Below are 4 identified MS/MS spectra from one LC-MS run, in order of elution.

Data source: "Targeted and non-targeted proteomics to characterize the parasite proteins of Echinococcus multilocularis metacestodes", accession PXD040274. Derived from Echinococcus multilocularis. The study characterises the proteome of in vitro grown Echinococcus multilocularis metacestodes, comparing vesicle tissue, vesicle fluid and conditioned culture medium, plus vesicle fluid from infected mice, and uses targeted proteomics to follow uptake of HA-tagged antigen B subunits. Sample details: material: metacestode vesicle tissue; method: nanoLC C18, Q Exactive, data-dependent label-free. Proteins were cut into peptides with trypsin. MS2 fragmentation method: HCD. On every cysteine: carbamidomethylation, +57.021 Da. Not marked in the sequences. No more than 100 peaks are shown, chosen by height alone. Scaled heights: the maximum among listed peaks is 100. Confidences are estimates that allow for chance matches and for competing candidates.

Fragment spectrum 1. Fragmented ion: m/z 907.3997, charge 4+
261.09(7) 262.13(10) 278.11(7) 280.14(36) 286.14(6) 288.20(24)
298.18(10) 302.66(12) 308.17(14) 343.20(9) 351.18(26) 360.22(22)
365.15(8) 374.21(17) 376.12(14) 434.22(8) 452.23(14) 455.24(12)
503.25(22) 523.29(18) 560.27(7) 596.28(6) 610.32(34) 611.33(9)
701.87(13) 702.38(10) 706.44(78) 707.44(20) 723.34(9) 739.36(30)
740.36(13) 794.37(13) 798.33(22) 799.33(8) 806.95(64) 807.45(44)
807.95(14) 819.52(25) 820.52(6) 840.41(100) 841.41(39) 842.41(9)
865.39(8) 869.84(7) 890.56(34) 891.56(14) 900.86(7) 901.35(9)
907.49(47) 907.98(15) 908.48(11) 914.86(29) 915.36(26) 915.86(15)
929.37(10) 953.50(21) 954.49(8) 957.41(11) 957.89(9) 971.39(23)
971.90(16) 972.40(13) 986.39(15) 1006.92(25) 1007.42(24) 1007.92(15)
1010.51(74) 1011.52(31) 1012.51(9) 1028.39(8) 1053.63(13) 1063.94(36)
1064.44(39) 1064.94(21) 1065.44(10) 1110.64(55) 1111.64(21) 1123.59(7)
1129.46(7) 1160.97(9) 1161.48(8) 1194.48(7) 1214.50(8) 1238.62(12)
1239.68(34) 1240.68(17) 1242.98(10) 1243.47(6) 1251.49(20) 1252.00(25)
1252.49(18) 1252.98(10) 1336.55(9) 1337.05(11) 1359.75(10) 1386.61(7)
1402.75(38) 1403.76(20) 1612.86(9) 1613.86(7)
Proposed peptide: AAHATGSSDMGLDMEHGCIANMEDLGITESYNVK isolated at M+2 (99%)
Modified residues: only the fixed ones; Theoretical neutral mass: 3623.5637 Da; Explained intensity: 53%; Protein match: T-complex protein 1 subunit beta (EmuJ_000702700, A0A068Y3Z8); Organism: Echinococcus multilocularis
Identified fragments: 360.22: y3 +NVK, 523.29: y4 +Y, 610.32: y5 +S, 739.36: y6 +E, 840.41: y7 +T, 953.50: y8 +I, 1010.51: y9 +G, 1123.59: y10 +L, 1238.62: y11 +D, 280.14: b3 +AAH, 351.18: b4 +A, 452.23: b5 +T, 596.28: b7 +GS, 798.33: b9 +SD, 929.37: b10 +M, 986.39: b11 +G, 1214.50: b13 +LD, 914.86: b18^2, 971.39: b19^2 +I, 1006.92: b20^2 +A, 1063.94: b21^2 +N, 1129.46: b22^2 +M, 1251.49: b24^2 +ED, 1336.55: b26^2 +LG, 343.20: y3-NH3, 262.13: b3-H2O, 434.22: b5-H2O, 1242.98: b24-NH3^2, 261.09: internal ME, 278.11: internal YN, 286.14: internal GLD, 365.15: internal SYN, 376.12: internal DME, 611.33: y5 isotope, 740.36: y6 isotope, 799.33: b9 isotope, 841.41: y7 isotope, 842.41: y7 2nd isotope, 915.36: b18^2 isotope, 915.86: b18^2 2nd isotope, 971.90: b19^2 isotope, 972.40: b19^2 2nd isotope, 1007.42: b20^2 isotope, 1007.92: b20^2 2nd isotope, 1011.52: y9 isotope, 1064.44: b21^2 isotope, 1064.94: b21^2 2nd isotope, 1065.44: b21^2 3rd isotope, 1252.00: b24^2 isotope, 1337.05: b26^2 isotope

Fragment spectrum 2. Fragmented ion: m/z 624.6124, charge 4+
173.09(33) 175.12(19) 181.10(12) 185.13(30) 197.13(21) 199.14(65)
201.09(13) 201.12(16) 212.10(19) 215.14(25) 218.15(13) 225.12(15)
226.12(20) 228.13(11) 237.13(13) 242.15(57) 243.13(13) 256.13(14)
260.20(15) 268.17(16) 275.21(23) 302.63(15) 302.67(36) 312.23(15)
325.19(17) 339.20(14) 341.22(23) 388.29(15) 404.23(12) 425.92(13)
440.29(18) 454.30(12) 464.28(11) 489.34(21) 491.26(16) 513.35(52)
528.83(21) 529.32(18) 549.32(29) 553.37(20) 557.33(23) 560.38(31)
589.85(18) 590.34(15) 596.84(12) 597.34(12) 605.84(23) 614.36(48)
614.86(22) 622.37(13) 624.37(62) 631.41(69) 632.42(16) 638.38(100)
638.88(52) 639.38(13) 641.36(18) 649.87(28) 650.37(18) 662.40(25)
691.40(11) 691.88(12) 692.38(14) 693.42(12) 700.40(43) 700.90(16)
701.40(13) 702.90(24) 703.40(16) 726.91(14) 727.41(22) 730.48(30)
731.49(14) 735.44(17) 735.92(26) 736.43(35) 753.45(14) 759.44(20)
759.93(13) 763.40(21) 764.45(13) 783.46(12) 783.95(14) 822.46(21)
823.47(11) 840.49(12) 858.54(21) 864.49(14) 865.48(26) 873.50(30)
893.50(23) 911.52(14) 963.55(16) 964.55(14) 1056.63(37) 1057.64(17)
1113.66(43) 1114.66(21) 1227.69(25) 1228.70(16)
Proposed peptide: VVLQLAESALATANGPTQVAATLKK isolated at M+1 (99%)
Modified residues: none; Theoretical neutral mass: 2493.4166 Da; Explained intensity: 54%; Protein match: Dynein light chain type 1 2 (EmuJ_000967000, A0A068YI72); Organism: Echinococcus multilocularis
Identified fragments: 275.21: y2 +KK, 388.29: y3 +L, 489.34: y4 +T, 560.38: y5 +A, 631.41: y6 +A, 730.48: y7 +V, 858.54: y8 +Q, 1056.63: y10 +PT, 528.83: y10^2, 1113.66: y11 +G, 557.33: y11^2, 614.36: y12^2 +N, 649.87: y13^2 +A, 700.40: y14^2 +T, 735.92: y15^2 +A, 199.14: b2 +VV, 312.23: b3 +L, 440.29: b4 +Q, 553.37: b5 +L, 753.45: b7 +AE, 911.52: b9 +SA, 605.84: y12-NH3^2, 641.36: y13-NH3^2, 691.40: y14-H2O^2, 691.88: y14-NH3^2, 726.91: y15-H2O^2, 727.41: y15-NH3^2, 783.46: y16-H2O^2, 783.95: y16-NH3^2, 735.44: b7-H2O, 736.43: b7-NH3, 822.46: b8-H2O, 893.50: b9-H2O, 173.09: internal AT, 185.13: internal LA, 197.13: internal TL-H2O, 201.09: internal AE, 215.14: internal TL, 228.13: internal QV, 242.15: internal LQ, 256.13: internal GPT, 341.22: internal VLQ, 454.30: internal VLQL, 529.32: y10^2 isotope, 614.86: y12^2 isotope, 650.37: y13^2 isotope, 692.38: y14-NH3^2 isotope, 731.49: y7 isotope, 823.47: b8-H2O isotope, 1057.64: y10 isotope, 1114.66: y11 isotope

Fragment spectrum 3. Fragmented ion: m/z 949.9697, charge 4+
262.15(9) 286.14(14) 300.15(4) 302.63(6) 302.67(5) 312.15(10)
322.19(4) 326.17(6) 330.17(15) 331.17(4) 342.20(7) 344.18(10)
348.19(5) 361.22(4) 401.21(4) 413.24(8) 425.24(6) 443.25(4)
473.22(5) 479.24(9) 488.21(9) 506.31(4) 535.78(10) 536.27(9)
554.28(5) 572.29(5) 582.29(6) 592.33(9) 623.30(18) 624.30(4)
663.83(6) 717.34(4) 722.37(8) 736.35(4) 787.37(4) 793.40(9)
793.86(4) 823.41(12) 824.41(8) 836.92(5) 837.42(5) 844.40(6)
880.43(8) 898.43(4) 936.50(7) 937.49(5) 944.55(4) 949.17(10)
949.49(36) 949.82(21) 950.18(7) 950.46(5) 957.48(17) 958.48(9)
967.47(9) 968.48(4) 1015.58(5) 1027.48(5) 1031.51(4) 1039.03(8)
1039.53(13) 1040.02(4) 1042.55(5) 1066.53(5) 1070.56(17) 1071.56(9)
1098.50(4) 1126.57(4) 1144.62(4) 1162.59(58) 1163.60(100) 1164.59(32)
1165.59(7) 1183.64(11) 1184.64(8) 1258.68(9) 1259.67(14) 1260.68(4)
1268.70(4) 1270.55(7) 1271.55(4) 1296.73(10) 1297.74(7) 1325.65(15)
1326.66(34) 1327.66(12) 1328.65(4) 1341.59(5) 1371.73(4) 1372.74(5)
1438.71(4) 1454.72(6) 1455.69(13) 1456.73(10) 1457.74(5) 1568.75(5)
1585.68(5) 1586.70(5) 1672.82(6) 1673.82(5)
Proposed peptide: RPSFSPDGLLLICPAGNLETAPFAGDMSSAVSSTSNK isolated at M+2 (95%)
Modified residues: only the fixed ones; Theoretical neutral mass: 3793.8291 Da; Explained intensity: 31%; Protein match: Chromatin assembly factor 1 subunit b (EmuJ_000461100, A0A068Y5B3); Organism: Echinococcus multilocularis
Identified fragments: 348.19: y3 +SNK, 536.27: y5 +ST, 623.30: y6 +S, 312.15: y6^2, 722.37: y7 +V, 793.40: y8 +A, 880.43: y9 +S, 967.47: y10 +S, 1098.50: y11 +M, 1270.55: y13 +GD, 1341.59: y14 +A, 1585.68: y16 +PF, 787.37: b7, 844.40: b8 +G, 957.48: b9 +L, 479.24: b9^2, 1070.56: b10 +L, 535.78: b10^2, 1183.64: b11 +L, 592.33: b11^2, 1296.73: b12 +I, 1456.73: b13 +C, 286.14: internal DGL, 326.17: internal LET-H2O, 344.18: internal LET, 488.21: internal PFAGD, 624.30: y6 isotope, 958.48: b9 isotope, 968.48: y10 isotope, 1071.56: b10 isotope, 1184.64: b11 isotope, 1271.55: y13 isotope, 1297.74: b12 isotope, 1457.74: b13 isotope

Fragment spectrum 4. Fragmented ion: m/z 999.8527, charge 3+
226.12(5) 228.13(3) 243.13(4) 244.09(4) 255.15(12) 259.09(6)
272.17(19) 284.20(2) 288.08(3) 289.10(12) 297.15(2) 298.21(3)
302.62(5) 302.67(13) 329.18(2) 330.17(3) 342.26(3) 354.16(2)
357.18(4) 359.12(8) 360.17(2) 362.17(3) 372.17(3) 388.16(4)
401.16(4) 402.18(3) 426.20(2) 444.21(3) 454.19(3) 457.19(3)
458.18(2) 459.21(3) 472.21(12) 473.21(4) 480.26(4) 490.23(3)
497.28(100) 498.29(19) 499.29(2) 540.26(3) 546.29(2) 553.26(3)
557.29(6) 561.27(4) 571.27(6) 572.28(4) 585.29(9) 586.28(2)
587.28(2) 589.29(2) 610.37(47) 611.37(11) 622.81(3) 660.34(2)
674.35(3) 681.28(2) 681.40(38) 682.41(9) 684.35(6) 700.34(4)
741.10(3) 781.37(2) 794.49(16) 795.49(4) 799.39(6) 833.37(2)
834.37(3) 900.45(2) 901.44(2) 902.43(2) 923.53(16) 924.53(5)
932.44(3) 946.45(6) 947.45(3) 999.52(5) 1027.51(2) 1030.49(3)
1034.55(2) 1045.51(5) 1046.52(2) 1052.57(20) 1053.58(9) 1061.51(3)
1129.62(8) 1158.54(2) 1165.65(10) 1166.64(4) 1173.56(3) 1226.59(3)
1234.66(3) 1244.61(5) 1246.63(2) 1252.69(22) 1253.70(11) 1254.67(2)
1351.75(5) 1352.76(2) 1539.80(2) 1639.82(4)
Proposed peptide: LDGDAIVDFVQALCQVSLEELALPQPR isolated at M+1 (99%)
Modified residues: only the fixed ones; Theoretical neutral mass: 2995.5325 Da; Explained intensity: 81%; Protein match: Brefeldin A inhibited guanine (EmuJ_000708200, A0A068Y4W7); Organism: Echinococcus multilocularis
Identified fragments: 272.17: y2 +PR, 497.28: y4 +PQ, 610.37: y5 +L, 681.40: y6 +A, 794.49: y7 +L, 923.53: y8 +E, 1052.57: y9 +E, 1165.65: y10 +L, 1252.69: y11 +S, 1351.75: y12 +V, 1639.82: y14 +CQ, 401.16: b4, 472.21: b5 +A, 585.29: b6 +I, 684.35: b7 +V, 799.39: b8 +D, 946.45: b9 +F, 1045.51: b10 +V, 1173.56: b11 +Q, 1244.61: b12 +A, 255.15: y2-NH3, 480.26: y4-NH3, 1034.55: y9-H2O, 1234.66: y11-H2O, 1254.67: y22-NH3^2, 454.19: b5-H2O, 781.37: b8-H2O, 1027.51: b10-H2O, 1226.59: b12-H2O, 444.21: a5, 557.29: a6, 999.52: prec^3, 226.12: internal PQ, 228.13: internal VQ, 243.13: internal LE, 244.09: internal GDA, 259.09: internal EE, 284.20: internal AIV, 288.08: internal DGD, 289.10: internal CQ, 298.21: internal LAL, 330.17: internal SLE, 354.16: internal LEE-H2O, 357.18: internal GDAI, 359.12: internal DGDA, 362.17: internal VDF, 372.17: internal LEE, 388.16: internal CQV, 402.18: internal LCQ, 459.21: internal SLEE, 490.23: internal DFVQ, 473.21: b5 isotope, 498.29: y4 isotope, 499.29: y4 2nd isotope, 611.37: y5 isotope, 682.41: y6 isotope, 924.53: y8 isotope, 947.45: b9 isotope, 1053.58: y9 isotope, 1253.70: y11 isotope, 1352.76: y12 isotope